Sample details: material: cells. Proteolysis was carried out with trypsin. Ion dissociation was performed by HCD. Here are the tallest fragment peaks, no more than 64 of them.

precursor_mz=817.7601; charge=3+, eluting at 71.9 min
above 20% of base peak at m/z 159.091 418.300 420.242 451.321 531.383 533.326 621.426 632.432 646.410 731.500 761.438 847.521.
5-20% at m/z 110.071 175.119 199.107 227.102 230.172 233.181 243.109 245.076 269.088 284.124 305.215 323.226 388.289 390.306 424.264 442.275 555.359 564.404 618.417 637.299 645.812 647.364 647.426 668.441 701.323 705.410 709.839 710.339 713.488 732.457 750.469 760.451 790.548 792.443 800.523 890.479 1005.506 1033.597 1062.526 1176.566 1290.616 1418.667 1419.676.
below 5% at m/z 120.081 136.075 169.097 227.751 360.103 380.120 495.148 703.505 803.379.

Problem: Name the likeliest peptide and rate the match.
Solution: (+304.21)-N(+0.98)LIDEDGNNQWPEGLK(+304.21) (prob. 0.99)

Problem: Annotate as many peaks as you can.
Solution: 159.091 -> immonium W, 199.107 -> internal PE-CO, 227.102 -> internal PE, 243.109 -> internal NQ, 245.076 -> internal DE, 284.124 -> internal PEG, 305.215 -> intact tag, 360.103 -> internal DED, 420.242 -> b1, 424.264 -> y5²⁺, 451.321 -> y1, 533.326 -> b2, 564.404 -> y2, 618.417 -> a3, 621.426 -> y3, 646.410 -> b3, 732.457 -> y4-H2O, 750.469 -> y4, 761.438 -> b4, 847.521 -> y5, 890.479 -> b5, 1005.506 -> b6, 1033.597 -> y6, 1062.526 -> b7, 1176.566 -> b8, 1290.616 -> b9, 1418.667 -> b10, 1419.676 -> b10 isotope

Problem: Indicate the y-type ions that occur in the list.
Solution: y1, y2, y3, y4, y5 and y6.

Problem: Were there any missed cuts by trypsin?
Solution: Missed cleavages: none.